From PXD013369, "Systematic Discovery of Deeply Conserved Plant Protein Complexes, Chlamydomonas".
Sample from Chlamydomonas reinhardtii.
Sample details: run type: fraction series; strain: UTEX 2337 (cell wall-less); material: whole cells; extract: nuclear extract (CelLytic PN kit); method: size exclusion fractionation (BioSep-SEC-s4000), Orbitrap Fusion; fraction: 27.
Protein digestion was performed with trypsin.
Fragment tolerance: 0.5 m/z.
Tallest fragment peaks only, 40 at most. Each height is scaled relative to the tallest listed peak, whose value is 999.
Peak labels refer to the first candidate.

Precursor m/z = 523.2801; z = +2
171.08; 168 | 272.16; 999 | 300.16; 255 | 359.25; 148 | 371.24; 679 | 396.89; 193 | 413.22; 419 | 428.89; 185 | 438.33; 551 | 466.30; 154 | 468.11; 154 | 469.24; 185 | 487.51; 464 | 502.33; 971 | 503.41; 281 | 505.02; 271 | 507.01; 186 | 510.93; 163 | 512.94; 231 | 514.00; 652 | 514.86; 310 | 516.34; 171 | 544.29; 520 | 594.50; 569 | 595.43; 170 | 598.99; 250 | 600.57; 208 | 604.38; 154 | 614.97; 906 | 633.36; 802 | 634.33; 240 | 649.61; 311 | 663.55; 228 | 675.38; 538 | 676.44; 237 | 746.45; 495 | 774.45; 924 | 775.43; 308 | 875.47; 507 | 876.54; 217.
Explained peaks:
371.24 → y3 +VPR
502.33 → y4 +M
633.36 → y5 +M
746.45 → y6 +L
875.47 → y7 +E
438.33 → y7^2
171.08 → b2 +AV
300.16 → b3 +E
413.22 → b4 +L
544.29 → b5 +M
675.38 → b6 +M
774.45 → b7 +V
516.34 → a5
272.16 → y2 or a3
514.00 → p-H2O^2
503.41 → y4 13C
634.33 → y5 13C
676.44 → b6 13C
775.43 → b7 13C
876.54 → y7 13C
Proposed peptide: AVELMMVPR
Posterior probability: 0.99
Mods: none
Chemical formula: C45H80N12O12S2
Calculated monoisotopic mass: 1044.5460 Da
Precursor error: -0.3 ppm
Explained intensity: 65%
Cleavages seen: 6 of 8
Species: Chlamydomonas reinhardtii
Observed mass: 1044.546 Da
Residues the ladder does not order: A1-V2, P8-R9